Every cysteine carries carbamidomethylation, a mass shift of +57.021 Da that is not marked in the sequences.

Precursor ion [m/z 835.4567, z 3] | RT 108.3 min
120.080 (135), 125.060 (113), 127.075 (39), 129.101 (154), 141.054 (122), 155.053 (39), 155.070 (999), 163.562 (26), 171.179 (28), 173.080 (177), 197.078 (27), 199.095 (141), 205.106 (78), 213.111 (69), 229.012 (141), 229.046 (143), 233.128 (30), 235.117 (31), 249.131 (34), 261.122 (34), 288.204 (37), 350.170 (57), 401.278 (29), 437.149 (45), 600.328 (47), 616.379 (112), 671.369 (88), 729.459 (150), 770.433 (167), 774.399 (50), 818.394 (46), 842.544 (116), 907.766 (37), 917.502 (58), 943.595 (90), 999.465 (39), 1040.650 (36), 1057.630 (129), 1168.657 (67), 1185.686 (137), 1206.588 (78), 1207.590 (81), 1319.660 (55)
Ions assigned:
120.080 F immonium
288.204 y2
401.278 y3
437.149 int(FCE)
600.328 b6
616.379 y5
671.369 b7
729.459 y6
770.433 b8
842.544 y7
917.502 b9
943.595 y8
1057.630 y9
1168.657 y10-NH3
1185.686 y10
1206.588 b11
1207.590 b11 isotope
1319.660 b12
Ranked matches:
1. KVDASVAVFCEIQNTLINTLIR: 99%
Formula: C110H186N30O34S
Monoisotopic mass: 2503.3468 Da
Precursor error: +0.6 ppm
Backbone bonds with an ion: 13 of 21
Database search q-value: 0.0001
Taxon: Homo sapiens
Precursor neutral mass: 2503.348 Da
Order taken from the database: K1-V6, C10-E11, N18-T19, I21-R22

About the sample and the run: Species of origin: Homo sapiens. 1% sarkosyl extraction of frontal cortex, 100,000g pellet, trypsin or Lys-N digestion, stable isotope labelled standards, label-free LC-MS/MS on Orbitrap. Recorded for this sample: material: frontal cortex; clinical group: Alzheimer's disease. Proteins were cut into peptides with Lys-N. Fragmentation: HCD; instrument: Orbitrap Eclipse.